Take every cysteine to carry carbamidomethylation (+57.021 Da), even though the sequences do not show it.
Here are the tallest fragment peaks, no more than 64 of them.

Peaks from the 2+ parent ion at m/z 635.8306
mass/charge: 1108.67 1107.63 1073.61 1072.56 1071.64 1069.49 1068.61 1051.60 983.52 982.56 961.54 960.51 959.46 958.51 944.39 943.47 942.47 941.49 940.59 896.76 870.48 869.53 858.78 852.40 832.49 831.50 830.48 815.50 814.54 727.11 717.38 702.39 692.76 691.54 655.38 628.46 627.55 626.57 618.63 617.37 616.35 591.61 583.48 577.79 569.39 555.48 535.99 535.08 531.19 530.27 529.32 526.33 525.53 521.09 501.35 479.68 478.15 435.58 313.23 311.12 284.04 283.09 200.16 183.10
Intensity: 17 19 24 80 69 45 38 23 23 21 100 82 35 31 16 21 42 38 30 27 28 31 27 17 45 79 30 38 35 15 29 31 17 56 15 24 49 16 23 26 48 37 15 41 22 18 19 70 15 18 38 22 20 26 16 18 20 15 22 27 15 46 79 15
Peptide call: AQIQQFHSQIA 0.99
Mods: none
Calculated mass: 1269.6466 Da
Error: +0.0 ppm
Intensity explained: 19%
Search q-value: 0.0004
Residues the ladder does not order: A1-Q2, H7-S8, I10-A11
Annotated peaks: b2-NH3 at 183.10; b2 at 200.16; b3 at 313.23; y5 at 555.48; b5 at 569.39; y6 at 702.39; y7 at 830.48; b8 at 940.59; y8 at 958.51; b9-NH3 at 1051.60; b9 at 1068.61; y9 at 1071.64

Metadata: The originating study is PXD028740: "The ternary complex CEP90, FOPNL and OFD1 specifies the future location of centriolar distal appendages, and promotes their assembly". Organism: Homo sapiens. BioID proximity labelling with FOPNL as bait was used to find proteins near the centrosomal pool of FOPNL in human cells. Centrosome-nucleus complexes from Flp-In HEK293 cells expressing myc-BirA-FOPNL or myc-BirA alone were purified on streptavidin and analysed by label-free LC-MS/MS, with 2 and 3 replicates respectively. Experimental condition: strain: HEK293 Flp-In T-REx; material: centrosome-nucleus complexes; extract: streptavidin pull-down (BioID). The protease here was trypsin. The instrument in this experiment was Orbitrap Fusion; ions were fragmented by CID. Low-resolution MS/MS; allow 0.5 m/z on fragment masses.